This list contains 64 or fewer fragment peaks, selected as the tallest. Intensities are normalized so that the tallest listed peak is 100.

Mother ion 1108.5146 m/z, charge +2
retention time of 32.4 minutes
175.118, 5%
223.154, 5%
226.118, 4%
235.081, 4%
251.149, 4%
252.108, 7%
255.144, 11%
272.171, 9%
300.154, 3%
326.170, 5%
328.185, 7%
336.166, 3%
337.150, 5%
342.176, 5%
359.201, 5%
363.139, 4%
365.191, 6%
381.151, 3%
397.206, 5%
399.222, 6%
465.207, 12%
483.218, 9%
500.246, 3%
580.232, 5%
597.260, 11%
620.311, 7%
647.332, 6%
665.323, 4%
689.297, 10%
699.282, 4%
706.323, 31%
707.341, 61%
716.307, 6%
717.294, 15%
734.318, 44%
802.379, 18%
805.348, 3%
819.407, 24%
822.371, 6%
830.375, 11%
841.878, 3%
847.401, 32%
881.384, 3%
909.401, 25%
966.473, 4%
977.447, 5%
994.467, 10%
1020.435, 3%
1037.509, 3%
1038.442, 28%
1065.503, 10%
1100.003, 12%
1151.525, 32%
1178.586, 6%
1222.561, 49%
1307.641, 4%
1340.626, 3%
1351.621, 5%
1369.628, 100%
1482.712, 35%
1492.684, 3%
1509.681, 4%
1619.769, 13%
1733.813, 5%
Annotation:
1369.628  y13
707.341  y7
1222.561  y12
734.318  b6
1482.712  y14
847.401  b7
1151.525  y11
706.323  a6
1038.442  y10
909.401  y9
819.407  a7
717.294  b6-17
1619.769  y15
465.207  b4-18
1100.003  parent-17^2+
255.144  y2-17
597.260  b5
830.375  b7-17
994.467  b8
1065.503  b9
483.218  b4
272.171  y2
252.108  NH internal
620.311  y6
1178.586  b10
716.307  b6-18
822.371  y8
365.191  NHI internal
359.201  y3
342.176  y3-17
1351.621  y13-18
337.150  b3-17
175.118  y1
977.447  b8-17
1733.813  y16
580.232  b5-17
223.154  HI-28 internal
1307.641  b11
966.473  a8
363.139  ENH-18 internal
251.149  HI internal
1509.681  b13
336.166  b3-18
1037.509  a9
805.348  y8-17
381.151  ENH internal
1020.435  y10-18
Peptide matches:
1. [-17.0265]-QNKENHIFALESDSGGFSPR, 0.99
Formula: C96H142N28O33 | Calculated mass: 2215.0294 Da | Cleavages seen: 14 of 19 | Organism: Flavobacterium johnsoniae | Order not shown by the fragments: Q1-E4, G15-F17

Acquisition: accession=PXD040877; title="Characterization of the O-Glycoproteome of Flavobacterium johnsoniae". The sample under study is from Flavobacterium johnsoniae UW101. Proteolysis: trypsin. Spectra were acquired on Orbitrap Fusion Lumos.